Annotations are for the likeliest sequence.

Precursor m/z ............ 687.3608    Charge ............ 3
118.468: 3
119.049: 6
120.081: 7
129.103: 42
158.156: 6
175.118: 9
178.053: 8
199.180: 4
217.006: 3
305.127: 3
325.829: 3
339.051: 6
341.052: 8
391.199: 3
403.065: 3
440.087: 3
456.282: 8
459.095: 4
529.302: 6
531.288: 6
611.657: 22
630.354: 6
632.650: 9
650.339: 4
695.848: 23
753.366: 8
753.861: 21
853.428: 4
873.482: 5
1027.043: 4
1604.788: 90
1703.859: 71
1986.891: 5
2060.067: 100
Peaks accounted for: 175.118 y1 +R, 531.288 y4 +VQE, 630.354 y5 +V, 873.482 y7 +DK, 529.302 y9++ +AL, 695.848 y12++ +SMD, 753.366 y13++ +D, 1604.788 y14 +V, 1703.859 y15 +V, 456.282 b4, 2060.067 precursor
Sequence: LDKVVDSMDALDKVVQER (99%)
Modifications: none; Calculated mass: 2059.0620 Da; Precursor mass error: -0.7 ppm; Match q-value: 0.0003; Protein: Large ribosomal subunit protein uL29m (MRPL47, Q9HD33); Position in protein: 132-149; Precursor neutral mass: 2059.061 Da; Stretches of unproven order: L1-K3, S7-D9, A10-L11, D12-K13, V15-E17

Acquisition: Origin (species): Homo sapiens. Conditions of this sample: strain: HEK293; material: nuclear extract; extract: biotinylated RNA oligonucleotide pull-down. The peptides result from digestion with trypsin. Tandem mass spectra were obtained on Q Exactive. Multiply charged fragments may be listed at their singly charged m/z, since the data were charge-deconvoluted.